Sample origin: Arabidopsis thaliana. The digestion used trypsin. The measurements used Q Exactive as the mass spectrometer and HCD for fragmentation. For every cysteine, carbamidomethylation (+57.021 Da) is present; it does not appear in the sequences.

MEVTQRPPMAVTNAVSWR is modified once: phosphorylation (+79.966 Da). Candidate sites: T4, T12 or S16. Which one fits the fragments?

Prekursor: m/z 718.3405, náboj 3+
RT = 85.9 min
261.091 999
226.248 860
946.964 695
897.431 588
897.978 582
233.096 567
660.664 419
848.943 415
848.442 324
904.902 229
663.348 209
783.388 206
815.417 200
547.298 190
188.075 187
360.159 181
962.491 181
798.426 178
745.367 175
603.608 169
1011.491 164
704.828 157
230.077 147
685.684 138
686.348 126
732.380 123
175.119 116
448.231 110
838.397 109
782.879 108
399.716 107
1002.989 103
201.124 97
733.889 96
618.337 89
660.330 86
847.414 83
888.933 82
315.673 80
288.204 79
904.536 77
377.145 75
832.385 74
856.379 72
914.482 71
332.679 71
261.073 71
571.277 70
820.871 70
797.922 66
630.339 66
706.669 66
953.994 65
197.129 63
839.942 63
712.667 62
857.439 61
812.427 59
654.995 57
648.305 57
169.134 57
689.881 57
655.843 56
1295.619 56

The modification resides on T12; written in full, MEVTQRPPMAVT(+79.97)NAVSWR. A modification at T12 accounts for y3 at 448.231, y4 at 547.298 and y6 at 732.380, whereas one at S16 does not. The assignment to T12 agrees with y12^2+ at 704.828, b6 at 745.367 and y13^2+ at 782.879, while the assignment to T4 does not.

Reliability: 0.99
Matched peaks:
261.091	b2
946.964	y16^2+
897.431	y15^2+
897.978	y16-98^2+
233.096	a2
848.943	y15-98^2+ 13C
848.442	y15-98^2+
815.417	y7-98
547.298	y4
360.159	b3
962.491	y17-98^2+
745.367	b6
1011.491	y17^2+
704.828	y12^2+
685.684	parent-98^3+
732.380	y6
175.119	y1
448.231	y3
838.397	y14-17^2+
782.879	y13^2+
201.124	int. VT
733.889	y13-98^2+
618.337	y5
914.482	y8-98
571.277	b10^2+
797.922	y14-98^2+
712.667	parent-17^3+
655.843	y12-98^2+